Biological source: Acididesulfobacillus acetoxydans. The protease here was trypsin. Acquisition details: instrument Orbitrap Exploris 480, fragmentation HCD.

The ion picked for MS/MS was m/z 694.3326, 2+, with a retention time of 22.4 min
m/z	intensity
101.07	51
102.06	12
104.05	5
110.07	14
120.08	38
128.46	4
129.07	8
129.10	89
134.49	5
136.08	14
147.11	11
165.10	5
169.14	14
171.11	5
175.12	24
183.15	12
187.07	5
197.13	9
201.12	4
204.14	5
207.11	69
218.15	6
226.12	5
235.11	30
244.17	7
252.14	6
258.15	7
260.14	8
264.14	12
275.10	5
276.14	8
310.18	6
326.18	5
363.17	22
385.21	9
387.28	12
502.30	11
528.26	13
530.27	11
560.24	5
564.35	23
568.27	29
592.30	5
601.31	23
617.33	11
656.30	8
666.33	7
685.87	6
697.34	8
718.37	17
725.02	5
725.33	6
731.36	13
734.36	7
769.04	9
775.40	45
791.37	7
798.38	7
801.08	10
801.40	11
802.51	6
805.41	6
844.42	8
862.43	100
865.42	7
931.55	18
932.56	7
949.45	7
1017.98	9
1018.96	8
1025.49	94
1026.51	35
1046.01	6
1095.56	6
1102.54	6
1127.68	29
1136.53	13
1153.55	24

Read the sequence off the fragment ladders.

Charge 2+ and m/z 694.3326 put the neutral mass of the precursor at 1386.651 Da.

y series, C-terminal residue first, counted from water plus a proton (19.018):
y1 175.12: +156.10 = R
y3 387.28: +212.16 = possibly L/I + V (order not shown)
y4 502.30: +115.02 = D
y5 617.33: +115.03 = D
y6 718.37: +101.04 = T
y7 775.40: +57.03 = G
y8 862.43: +87.03 = S
y9 1025.49: +163.06 = Y
y10 1153.55: +128.06 = Q
Gap between the last y ion and the whole peptide (MH+): 234.11 = possibly A + Y, or F + S, or H + P (order not shown)

b series from the N-terminal end, starting value H+ (1.007):
b2 235.11: +234.10 = possibly A + Y, or F + S, or H + P (order not shown)
b3 363.17: +128.06 = Q

Partial sequence: [234.10 Da]QYSGTDD[212.16 Da]R.

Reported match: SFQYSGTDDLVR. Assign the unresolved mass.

Gap 234.10 -> SF (234.100)
Gap 212.16 -> LV (212.152)
The whole peptide comes to 1386.642 Da, against 1386.651 measured.

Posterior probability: 99%
Labelled peaks:
y1	175.12
y3	387.28
y4	502.30
y5	617.33
y6	718.37
y7	775.40
y8	862.43
y9	1025.49
y10	1153.55
b2	235.11
b3	363.17
y8-18	844.42
y10-17	1136.53
y10-18^2	568.27
a2	207.11
int FQ	276.14
imm. Q	101.07
imm. F	120.08
imm. Y	136.08